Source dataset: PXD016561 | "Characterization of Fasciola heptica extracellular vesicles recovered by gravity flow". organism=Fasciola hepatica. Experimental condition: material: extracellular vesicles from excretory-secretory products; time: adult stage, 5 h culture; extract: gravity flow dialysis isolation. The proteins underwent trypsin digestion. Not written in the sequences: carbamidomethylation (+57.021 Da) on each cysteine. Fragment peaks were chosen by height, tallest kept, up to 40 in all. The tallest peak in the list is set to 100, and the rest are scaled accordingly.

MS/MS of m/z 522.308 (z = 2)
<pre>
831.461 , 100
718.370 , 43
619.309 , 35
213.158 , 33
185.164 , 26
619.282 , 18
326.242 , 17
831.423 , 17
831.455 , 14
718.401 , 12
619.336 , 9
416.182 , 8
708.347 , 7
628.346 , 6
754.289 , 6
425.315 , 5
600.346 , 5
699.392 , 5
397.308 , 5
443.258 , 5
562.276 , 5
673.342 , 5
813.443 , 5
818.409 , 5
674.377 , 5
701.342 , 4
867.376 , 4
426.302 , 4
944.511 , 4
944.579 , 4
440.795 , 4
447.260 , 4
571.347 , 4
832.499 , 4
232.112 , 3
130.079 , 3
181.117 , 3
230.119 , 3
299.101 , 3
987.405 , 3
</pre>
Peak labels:
ion	m/z
y5	447.260
y6 +D	562.276
y7 +G	619.309
y8 +V	718.370
y9 +I	831.455
b2 +VI	213.158
b3 +I	326.242
b4 +V	425.315
y8-17	701.342
y9-18	813.443
a2	185.164
Sequences that fit:
- VIIVGDSGVGK - 99%
PTMs: none
Precursor neutral mass: 1042.601 Da
Residues whose order the peaks leave open: V1-I2, S7-K11